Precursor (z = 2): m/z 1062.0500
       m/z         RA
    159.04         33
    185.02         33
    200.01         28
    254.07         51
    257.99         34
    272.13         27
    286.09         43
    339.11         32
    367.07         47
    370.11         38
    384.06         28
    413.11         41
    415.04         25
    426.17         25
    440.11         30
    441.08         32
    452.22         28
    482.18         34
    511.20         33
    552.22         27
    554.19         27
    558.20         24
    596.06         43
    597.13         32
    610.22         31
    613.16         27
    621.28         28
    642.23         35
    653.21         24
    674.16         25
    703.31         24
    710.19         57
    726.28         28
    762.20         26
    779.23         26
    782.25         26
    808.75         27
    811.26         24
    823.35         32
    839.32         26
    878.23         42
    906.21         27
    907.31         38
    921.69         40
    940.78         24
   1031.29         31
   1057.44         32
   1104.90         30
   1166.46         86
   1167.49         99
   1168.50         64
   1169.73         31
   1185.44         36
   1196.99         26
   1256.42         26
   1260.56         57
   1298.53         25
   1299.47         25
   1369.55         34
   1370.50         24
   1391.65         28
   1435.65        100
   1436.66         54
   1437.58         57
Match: VWAQGIVAIGAAYLNNGDYK
Estimated confidence: 0.90
Mods: none
Monoisotopic mass: 2122.0847 Da
Precursor error: +0.3 ppm
Explained intensity: 21%
Cleavages seen: 9 of 19
Protein's organism: Trichodesmium erythraeum
Neutral mass: 2122.085 Da
Order taken from the database: V1-W2, A3-V7, G10-A11, A12-Y13, G17-K20
Ion assignments:
ion	m/z
y4+	482.18
y5+	596.06
y6+	710.19
y7+	823.35
y9+	1057.44
y11+	1185.44
y12+	1298.53
y13+	1369.55
b2+	286.09
b3-H2O+	339.11
a2+	257.99
imm. W	159.04
y12+ isotope	1299.47
y13+ isotope	1370.50

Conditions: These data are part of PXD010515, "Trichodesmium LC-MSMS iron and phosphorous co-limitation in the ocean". Source organism: Trichodesmium erythraeum IMS101. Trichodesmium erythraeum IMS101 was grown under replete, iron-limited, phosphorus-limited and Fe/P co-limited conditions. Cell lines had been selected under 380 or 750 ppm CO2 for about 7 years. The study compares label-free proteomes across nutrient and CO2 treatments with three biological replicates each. Experimental condition: strain: IMS101. The digesting enzyme was trypsin. The spectra were recorded on Orbitrap Fusion. Fragments were measured at unit resolution, so match them within 0.5 m/z.